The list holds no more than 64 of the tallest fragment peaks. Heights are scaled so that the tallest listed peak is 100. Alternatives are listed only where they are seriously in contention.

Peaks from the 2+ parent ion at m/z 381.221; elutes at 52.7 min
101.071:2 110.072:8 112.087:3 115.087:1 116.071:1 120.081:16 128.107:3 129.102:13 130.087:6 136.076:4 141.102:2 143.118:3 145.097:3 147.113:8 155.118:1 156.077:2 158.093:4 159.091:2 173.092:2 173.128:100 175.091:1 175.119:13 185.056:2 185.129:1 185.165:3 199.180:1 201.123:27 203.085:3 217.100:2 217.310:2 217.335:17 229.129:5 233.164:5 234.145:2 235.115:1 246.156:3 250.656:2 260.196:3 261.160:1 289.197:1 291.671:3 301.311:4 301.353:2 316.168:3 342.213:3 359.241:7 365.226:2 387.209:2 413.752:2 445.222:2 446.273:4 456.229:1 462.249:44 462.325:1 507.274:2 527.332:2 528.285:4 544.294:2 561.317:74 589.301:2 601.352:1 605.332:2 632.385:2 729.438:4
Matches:
1. SLVCLAR, probability 98%
Mods: none | Molecular formula: C32H60N10O9S | Intensity explained: 66% | Source protein: Vascular cell adhesion protein 1 (Vcam1, P29533) | Location: 480-486
Ion assignments: 112.087 [immonium R-NH3] | 158.093 [y1-NH3] | 173.128 [a2] | 175.091 [internal VC-CO] | 175.119 [y1] | 185.129 [internal LA] | 201.123 [b2] | 203.085 [internal VC] | 217.100 [internal CL] | 229.129 [y2-NH3] | 246.156 [y2] | 316.168 [internal LVC] | 342.213 [y3-NH3] | 359.241 [y3] | 387.209 [internal VCLA] | 445.222 [y4-NH3] | 462.249 [y4] | 544.294 [y5-NH3] | 561.317 [y5]

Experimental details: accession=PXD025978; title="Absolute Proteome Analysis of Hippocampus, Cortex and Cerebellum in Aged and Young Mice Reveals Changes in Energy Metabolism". Species of origin: Mus musculus. Sample details: strain: C57BL/10J; extract: SDS lysate, MED FASP LysC and trypsin digest. The protein sample was treated with trypsin for digestion. MS/MS on Q Exactive HF, fragmentation by HCD.